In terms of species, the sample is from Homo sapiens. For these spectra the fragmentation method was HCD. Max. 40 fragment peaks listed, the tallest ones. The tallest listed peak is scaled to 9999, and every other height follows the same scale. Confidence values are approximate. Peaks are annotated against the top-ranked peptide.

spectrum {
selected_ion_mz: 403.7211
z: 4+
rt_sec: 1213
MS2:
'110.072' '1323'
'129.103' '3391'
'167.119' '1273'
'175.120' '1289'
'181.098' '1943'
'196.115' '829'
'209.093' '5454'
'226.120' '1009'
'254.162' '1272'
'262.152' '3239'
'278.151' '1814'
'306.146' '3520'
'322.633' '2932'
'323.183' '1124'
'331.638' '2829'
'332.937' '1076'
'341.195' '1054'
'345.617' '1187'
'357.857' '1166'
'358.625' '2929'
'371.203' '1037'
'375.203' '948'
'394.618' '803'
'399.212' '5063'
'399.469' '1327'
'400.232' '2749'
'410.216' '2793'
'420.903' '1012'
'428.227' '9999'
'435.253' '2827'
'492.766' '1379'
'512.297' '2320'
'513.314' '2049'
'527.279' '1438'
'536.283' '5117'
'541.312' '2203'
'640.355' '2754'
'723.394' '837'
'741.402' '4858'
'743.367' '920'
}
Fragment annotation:
110.072 immonium H
175.120 y1
254.162 b2
262.152 y2
323.183 b3-H2O
341.195 b3
357.857 y9^3
371.203 y6^2
399.212 y3
399.469 precursor-NH3^4
400.232 a4
410.216 b4-H2O
428.227 b4
435.253 y7^2
492.766 y8^2
512.297 y4
513.314 a5
527.279 y9-H2O^2
536.283 y9^2
541.312 b5
640.355 y5
723.394 y6-H2O
741.402 y6
743.367 b7
Hits:
1. RPSSLSDKTQLHSR	confident, 99%
Modifications: none; Elemental formula: C66H114N24O23; Error: +4.0 ppm; Intensity explained: 65%; Bonds covered: 12 of 13; Observed mass: 1610.855 Da; Order not fixed by the main ion series: R1-P2